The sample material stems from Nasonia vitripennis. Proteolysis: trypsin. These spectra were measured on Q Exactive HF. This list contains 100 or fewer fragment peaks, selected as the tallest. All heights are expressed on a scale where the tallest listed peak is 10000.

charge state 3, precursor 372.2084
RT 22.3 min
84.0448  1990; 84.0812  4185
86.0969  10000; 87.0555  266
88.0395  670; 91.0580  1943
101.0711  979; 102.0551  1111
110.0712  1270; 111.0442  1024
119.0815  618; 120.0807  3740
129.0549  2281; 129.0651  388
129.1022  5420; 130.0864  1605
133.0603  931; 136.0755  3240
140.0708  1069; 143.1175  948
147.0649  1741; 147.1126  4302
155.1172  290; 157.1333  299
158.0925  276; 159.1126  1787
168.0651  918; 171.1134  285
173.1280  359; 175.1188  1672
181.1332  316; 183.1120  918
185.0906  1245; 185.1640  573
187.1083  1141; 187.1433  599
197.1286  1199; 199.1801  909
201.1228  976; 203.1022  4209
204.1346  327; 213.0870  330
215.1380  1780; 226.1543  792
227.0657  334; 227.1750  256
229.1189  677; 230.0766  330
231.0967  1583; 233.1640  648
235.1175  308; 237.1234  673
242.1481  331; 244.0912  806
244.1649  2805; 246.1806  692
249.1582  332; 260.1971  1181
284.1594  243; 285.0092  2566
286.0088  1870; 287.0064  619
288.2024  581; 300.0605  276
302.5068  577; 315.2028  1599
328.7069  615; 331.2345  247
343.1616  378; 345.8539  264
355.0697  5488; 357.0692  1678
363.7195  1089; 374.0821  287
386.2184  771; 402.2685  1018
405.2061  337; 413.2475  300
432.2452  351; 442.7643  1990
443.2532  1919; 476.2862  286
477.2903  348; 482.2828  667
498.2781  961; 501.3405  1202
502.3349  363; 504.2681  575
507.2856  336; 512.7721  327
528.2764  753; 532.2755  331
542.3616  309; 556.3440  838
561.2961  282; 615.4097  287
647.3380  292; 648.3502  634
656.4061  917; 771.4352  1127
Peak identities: 147.11 -> y1 +K | 244.16 -> y2 +P | 315.20 -> y3 +A | 542.36 -> y5 +VK | 656.41 -> y6 +N | 328.71 -> y6^2+ | 771.44 -> y7 +D | 386.22 -> y7^2+ | 442.76 -> y8^2+ +L | 507.29 -> y9^2+ +E | 231.10 -> b2 +TE | 129.10 -> y1-18 | 130.09 -> y1-17 | 226.15 -> y2-18 | 498.28 -> y9-18^2+ | 213.09 -> b2-18 | 203.10 -> a2 | 343.16 -> internal LDN | 413.25 -> internal NVKA | 84.04 -> immonium E-18 | 84.08 -> immonium K-17 | 86.10 -> immonium L/I | 87.06 -> immonium N | 88.04 -> immonium D | 102.06 -> immonium E
Best hit: TELDNVKAPK (confidence 0.99)
Chemical formula: C48H83N13O17
Monoisotopic mass: 1113.6030 Da
Share of listed intensity explained: 41%
Bond coverage: 8 of 9
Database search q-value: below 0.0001
Source protein: glutamine--tRNA ligase (100123765, A0A7M7G9U5)
Precursor neutral mass: 1113.603 Da